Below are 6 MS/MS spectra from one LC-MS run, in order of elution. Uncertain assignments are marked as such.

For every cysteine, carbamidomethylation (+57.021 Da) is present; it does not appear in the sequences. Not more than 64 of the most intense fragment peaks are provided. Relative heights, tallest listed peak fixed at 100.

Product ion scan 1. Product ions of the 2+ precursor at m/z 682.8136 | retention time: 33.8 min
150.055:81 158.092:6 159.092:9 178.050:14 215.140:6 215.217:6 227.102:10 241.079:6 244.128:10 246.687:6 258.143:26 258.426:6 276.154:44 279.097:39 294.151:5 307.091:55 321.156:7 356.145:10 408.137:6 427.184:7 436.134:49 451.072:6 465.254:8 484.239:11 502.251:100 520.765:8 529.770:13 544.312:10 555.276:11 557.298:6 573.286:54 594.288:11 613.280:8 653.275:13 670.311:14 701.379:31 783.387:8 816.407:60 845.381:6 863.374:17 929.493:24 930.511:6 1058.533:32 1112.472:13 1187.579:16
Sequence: unidentified

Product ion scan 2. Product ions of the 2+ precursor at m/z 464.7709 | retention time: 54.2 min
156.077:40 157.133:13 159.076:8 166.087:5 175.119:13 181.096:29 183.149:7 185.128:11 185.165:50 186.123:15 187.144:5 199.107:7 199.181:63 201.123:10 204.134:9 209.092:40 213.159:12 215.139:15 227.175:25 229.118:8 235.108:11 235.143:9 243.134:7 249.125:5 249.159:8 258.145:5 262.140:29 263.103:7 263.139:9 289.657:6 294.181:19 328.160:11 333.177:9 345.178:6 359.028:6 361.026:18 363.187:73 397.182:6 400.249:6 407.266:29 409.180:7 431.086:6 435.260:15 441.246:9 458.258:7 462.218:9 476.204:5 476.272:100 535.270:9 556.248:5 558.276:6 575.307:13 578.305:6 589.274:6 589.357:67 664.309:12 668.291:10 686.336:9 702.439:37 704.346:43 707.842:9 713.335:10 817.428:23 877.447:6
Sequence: EPIIITDK, confident
Modified residues: none
Molecular formula: C42H73N9O14
Intensity explained: 35%
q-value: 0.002
Protein: CBS domain-containing protein (aq_040, O66456)
Location: 78-85
Fragment assignments:
199.11	a(2)
209.09	b(2)-H2O
262.14	y(2)
345.18	y(3)-H2O
363.19	y(3)
400.25	y(7)(2+)
435.26	b(4)-H2O
458.26	y(4)-H2O
476.27	y(4)
589.36	y(5)
702.44	y(6)
Further peaks fit a co-eluting peptide: ILEIEEGK, charge 2, m/z 465.76; its peaks: y(2) 204.13, b(2) 227.18, y(3) 333.18, y(4) 462.22, y(5) 575.31, y(6) 704.35, y(7) 817.43

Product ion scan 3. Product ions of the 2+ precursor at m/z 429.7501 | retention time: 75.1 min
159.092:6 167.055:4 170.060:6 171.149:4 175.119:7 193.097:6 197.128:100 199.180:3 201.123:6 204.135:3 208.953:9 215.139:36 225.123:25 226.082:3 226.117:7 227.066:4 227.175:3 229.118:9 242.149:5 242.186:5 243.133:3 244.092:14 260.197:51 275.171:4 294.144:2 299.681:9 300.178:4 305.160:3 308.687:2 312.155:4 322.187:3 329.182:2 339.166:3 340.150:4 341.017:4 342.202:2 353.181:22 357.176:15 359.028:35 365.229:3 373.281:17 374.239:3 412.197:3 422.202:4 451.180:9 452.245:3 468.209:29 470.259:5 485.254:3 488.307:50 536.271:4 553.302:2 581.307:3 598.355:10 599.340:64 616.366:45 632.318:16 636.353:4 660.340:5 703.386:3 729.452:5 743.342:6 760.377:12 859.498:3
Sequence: ELQDILK, fairly confident
Modified residues: none
Molecular formula: C38H67N9O13
Intensity explained: 59%
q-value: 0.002
Protein: 3-isopropylmalate dehydratase small subunit (leuD, O67399)
Location: 147-153
Fragment assignments:
199.18	IL-CO internal
201.12	DI-CO internal
215.14	a(2)
225.12	b(2)-H2O
227.18	IL internal
229.12	DI internal
242.15	LQ internal
242.19	y(2)-H2O
243.13	b(2)
244.09	QD internal
260.20	y(2)
299.68	y(5)-H2O(2+)
308.69	y(5)(2+)
342.20	DIL internal
353.18	b(3)-H2O
357.18	LQD internal
365.23	y(6)(2+)
373.28	y(3)
468.21	b(4)-H2O
470.26	LQDI internal
488.31	y(4)
598.36	y(5)-H2O
599.34	y(5)-NH3
616.37	y(5)
729.45	y(6)

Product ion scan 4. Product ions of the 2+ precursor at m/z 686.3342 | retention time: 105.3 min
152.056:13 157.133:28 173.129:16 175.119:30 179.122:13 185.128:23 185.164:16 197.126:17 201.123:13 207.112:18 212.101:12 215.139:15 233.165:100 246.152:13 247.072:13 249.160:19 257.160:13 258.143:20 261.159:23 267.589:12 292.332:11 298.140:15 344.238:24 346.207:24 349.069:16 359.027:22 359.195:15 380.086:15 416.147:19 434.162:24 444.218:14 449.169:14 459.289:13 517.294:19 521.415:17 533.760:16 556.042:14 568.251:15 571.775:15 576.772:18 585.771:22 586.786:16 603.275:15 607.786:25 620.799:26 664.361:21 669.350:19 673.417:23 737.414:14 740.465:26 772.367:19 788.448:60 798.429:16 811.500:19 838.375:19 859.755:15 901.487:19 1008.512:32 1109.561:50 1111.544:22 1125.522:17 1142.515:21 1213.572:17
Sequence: unknown

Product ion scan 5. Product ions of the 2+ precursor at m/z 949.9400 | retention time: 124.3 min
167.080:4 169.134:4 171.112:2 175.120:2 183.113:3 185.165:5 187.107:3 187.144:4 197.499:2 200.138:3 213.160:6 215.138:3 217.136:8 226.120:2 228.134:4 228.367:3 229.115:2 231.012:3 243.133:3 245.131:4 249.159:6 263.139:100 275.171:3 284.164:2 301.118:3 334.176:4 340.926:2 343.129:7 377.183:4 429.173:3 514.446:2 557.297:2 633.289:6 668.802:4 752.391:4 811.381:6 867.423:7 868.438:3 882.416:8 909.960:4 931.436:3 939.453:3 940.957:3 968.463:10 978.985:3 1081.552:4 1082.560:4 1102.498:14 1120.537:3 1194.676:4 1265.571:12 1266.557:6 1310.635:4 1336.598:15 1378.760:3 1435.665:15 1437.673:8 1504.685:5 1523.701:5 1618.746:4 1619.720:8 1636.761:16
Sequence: not identified
A peptide near this m/z would explain some peaks: LYGAGQDLLTDTFSGNVK, charge 2, m/z 949.98; its peaks: b(3) 334.18, y(7) 752.39, y(8) 867.42, y(9) 968.46, y(10) 1081.55

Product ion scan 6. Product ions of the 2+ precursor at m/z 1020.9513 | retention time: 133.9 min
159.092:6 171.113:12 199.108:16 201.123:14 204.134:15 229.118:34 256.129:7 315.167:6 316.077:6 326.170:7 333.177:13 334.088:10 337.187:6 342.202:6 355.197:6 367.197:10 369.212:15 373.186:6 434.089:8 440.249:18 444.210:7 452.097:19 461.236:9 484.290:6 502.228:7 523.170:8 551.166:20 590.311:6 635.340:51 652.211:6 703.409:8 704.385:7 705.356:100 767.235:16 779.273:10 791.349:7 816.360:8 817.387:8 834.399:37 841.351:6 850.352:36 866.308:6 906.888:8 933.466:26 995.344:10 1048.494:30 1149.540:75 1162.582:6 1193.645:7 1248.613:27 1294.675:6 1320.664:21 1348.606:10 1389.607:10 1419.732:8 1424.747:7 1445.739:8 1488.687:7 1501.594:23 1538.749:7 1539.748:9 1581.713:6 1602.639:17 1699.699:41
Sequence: no reliable match

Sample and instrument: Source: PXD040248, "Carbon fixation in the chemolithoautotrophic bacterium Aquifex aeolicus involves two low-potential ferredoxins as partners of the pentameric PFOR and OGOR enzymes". The sample is from Aquifex aeolicus. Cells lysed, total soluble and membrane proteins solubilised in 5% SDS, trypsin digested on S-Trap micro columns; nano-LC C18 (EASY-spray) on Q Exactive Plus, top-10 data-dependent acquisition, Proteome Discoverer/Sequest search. Sample conditions: strain: VF5; material: cells; medium: SME mineral medium with thiosulfate under H2/CO2; time: late exponential phase; extract: total protein extract (5% SDS), S-Trap digestion. The sample was digested using trypsin. These are HCD spectra.